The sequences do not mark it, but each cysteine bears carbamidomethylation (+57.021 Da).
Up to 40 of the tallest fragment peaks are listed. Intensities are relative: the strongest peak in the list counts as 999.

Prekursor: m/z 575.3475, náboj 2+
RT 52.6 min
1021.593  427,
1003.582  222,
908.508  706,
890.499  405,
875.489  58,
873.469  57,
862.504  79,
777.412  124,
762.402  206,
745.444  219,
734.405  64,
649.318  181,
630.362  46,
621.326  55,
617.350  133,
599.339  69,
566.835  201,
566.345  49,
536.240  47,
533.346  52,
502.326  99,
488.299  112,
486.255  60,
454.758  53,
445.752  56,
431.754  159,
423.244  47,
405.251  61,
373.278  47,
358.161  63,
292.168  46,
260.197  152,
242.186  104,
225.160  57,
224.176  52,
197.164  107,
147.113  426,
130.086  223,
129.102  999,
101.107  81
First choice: KLYKDEIIK, 99%
Calculated monoisotopic mass: 1148.6805 Da | Explained intensity: 83% | Order not fixed by the main ion series: none
Marked peaks: y1 at 147.113 | y2 at 260.197 | y3 at 373.278 | y4 at 502.326 | y5 at 617.350 | y6 at 745.444 | y7 at 908.508 | y7(2+) at 454.758 | y8 at 1021.593 | b2 at 242.186 | b3 at 405.251 | b4 at 533.346 | b6 at 777.412 | b7 at 890.499 | b7(2+) at 445.752 | b8 at 1003.582 | y1-H2O at 129.102 | y1-NH3 at 130.086 | y5-H2O at 599.339 | b2-H2O at 224.176 | b2-NH3 at 225.160 | b5-H2O at 630.362 | b7-NH3 at 873.469 | a1 at 101.107 | a7 at 862.504 | p-H2O(2+) at 566.345 | p-NH3(2+) at 566.835 | internal DEI at 358.161 | internal KDEI at 486.255

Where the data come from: Organism of origin: Saccharomyces cerevisiae. Conditions of this sample: material: mitochondria. Digestion protease: trypsin. Instrument of acquisition: Orbitrap Exploris 480.